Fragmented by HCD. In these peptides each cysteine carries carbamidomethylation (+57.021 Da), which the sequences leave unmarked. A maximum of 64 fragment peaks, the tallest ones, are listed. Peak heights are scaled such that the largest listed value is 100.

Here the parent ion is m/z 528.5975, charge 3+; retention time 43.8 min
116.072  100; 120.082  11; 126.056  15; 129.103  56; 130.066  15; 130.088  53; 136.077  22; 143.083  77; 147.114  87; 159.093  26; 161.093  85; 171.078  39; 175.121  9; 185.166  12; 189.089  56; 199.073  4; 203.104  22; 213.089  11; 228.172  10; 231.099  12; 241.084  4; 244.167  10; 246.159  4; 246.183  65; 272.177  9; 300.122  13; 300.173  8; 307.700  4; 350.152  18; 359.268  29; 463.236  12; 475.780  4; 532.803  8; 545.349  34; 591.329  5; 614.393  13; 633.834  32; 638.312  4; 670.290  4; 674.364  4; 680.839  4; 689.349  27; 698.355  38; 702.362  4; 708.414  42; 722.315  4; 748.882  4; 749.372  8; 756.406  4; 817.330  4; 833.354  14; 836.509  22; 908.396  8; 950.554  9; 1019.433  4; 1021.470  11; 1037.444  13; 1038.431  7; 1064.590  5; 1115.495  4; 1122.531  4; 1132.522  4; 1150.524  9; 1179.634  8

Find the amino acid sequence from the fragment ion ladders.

From precursor m/z 528.5975 and charge 3+, the neutral mass comes to 1582.771 Da.

The y-ion series, read from the C-terminus, with a start of 19.018 (water plus a proton):
y1 147.114: +128.096 = K
y2 246.183: +99.069 = V
y3 359.268: +113.085 = L/I
y4 545.349: +186.081 = W
y5 708.414: +163.065 = Y
y6 836.509: +128.095 = K
y7 950.554: +114.045 = N
y8 1064.590: +114.036 = N
y9 1179.634: +115.044 = D
The last y ion falls 404.14 short of MH+, which corresponds to residues not identified by this step

What the steps support is <404.14>DNNKYWLVK; they leave the rest open. Mass does not tell L from I, so L stands for either.

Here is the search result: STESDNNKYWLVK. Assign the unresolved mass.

STES accounts for the 404.14 gap (calc. 404.154).
Calculated mass 1582.763 Da; observed 1582.771 Da.

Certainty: very high
What each peak is: 147.114: y1+ +K | 246.183: y2+ +V | 359.268: y3+ +L | 545.349: y4+ +W | 708.414: y5+ +Y | 836.509: y6+ +K | 950.554: y7+ +N | 475.780: y7++ | 1064.590: y8+ +N | 532.803: y8++ | 1179.634: y9+ +D | 633.834: y10++ +S | 698.355: y11++ +E | 748.882: y12++ +T | 189.089: b2+ +ST | 129.103: y1-H2O+ | 130.088: y1-NH3+ | 228.172: y2-H2O+ | 689.349: y11-H2O++ | 171.078: b2-H2O+ | 300.122: b3-H2O+ | 161.093: a2+ | 203.104: internal TE-CO | 213.089: internal TE-H2O | 231.099: internal TE | 272.177: internal WL-CO | 300.173: internal WL | 350.152: internal YW | 463.236: internal YWL | 136.077: imm. Y | 159.093: imm. W